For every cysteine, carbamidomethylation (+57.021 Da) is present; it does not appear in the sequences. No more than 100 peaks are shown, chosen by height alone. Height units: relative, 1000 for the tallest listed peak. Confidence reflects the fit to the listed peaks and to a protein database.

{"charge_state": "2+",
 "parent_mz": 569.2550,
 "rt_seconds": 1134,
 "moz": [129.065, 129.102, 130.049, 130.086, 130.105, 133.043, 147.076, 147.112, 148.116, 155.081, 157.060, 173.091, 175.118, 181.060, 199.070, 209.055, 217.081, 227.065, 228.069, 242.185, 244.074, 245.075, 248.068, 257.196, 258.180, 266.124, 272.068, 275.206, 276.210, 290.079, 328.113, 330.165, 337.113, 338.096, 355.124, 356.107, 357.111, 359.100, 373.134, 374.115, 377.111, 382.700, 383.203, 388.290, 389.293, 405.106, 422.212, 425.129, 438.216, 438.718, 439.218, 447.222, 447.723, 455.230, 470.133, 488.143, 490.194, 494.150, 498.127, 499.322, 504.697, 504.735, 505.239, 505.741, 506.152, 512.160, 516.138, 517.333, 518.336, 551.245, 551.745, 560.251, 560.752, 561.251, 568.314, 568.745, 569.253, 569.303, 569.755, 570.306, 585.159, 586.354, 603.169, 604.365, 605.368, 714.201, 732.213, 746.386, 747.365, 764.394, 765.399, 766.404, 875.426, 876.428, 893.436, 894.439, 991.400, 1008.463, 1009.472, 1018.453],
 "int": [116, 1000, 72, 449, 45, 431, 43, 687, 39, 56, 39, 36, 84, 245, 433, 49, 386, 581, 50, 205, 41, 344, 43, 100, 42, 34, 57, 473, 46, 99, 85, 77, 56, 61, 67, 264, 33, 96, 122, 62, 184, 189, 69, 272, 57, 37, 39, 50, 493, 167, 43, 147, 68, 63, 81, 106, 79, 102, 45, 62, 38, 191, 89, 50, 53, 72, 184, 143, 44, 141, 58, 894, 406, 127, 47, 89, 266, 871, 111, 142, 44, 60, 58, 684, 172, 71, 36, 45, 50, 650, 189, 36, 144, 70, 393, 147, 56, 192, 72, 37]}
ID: EDECSELKK - 99%
Mods: only the fixed ones
Elemental formula: C45H76N12O20S
Theoretical neutral mass: 1136.5020 Da
Precursor error: -5.7 ppm
Intensity explained: 78%
Precursor neutral mass: 1136.495 Da
Cleavage: one end was not made by the enzyme
Order not shown by the fragments: none
Peak annotations: 129.102 -> y1-H2O, 130.086 -> y1-NH3, 130.105 -> y1-H2O isotope, 133.043 -> imm(C(cam)), 147.112 -> y1, 148.116 -> y1 isotope, 217.081 -> a2, 227.065 -> b2-H2O, 228.069 -> b2-H2O isotope, 242.185 -> int. LK, 245.075 -> b2, 248.068 -> int. CS, 257.196 -> y2-H2O, 258.180 -> y2-NH3, 272.068 -> int. EC-H2O, 275.206 -> y2, 276.210 -> y2 isotope, 290.079 -> int. EC, 330.165 -> int. SEL, 356.107 -> b3-H2O, 357.111 -> b3-H2O isotope, 359.100 -> int. ECS-H2O, 374.115 -> b3, 377.111 -> int. ECS, 382.700 -> y6++, 383.203 -> y6++ isotope, 388.290 -> y3, 389.293 -> y3 isotope, 405.106 -> int. DEC, 438.216 -> y7-H2O++, 438.718 -> y7-H2O++ isotope, 439.218 -> y7-H2O++ 2nd isotope, 447.222 -> y7++, 447.723 -> y7++ isotope, 490.194 -> int. CSEL, 499.322 -> y4-H2O, 504.735 -> y8++, 505.239 -> y8++ isotope, 505.741 -> y8++ 2nd isotope, 506.152 -> int. ECSE, 516.138 -> b4-H2O, 517.333 -> y4, 518.336 -> y4 isotope, 560.251 -> prec-H2O++, 560.752 -> prec-H2O++ isotope, 561.251 -> prec-H2O++ 2nd isotope, 569.253 -> prec++, 569.755 -> prec++ isotope, 586.354 -> y5-H2O, 603.169 -> b5-H2O, 604.365 -> y5, 605.368 -> y5 isotope, 732.213 -> b6-H2O, 746.386 -> y6-H2O, 747.365 -> y6-NH3, 764.394 -> y6, 765.399 -> y6 isotope, 766.404 -> y6 2nd isotope, 875.426 -> y7-H2O, 876.428 -> y7-H2O isotope, 893.436 -> y7, 894.439 -> y7 isotope, 991.400 -> b8, 1008.463 -> y8, 1009.472 -> y8 isotope

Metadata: This sample is of Mus musculus origin. Sample conditions: strain: C57BL/6J; material: quadriceps muscle; extract: multiplexed kinase inhibitor bead enrichment. Enzyme used for proteolysis: trypsin. The fragmentation method was HCD, and the measurements were made on Q Exactive HF.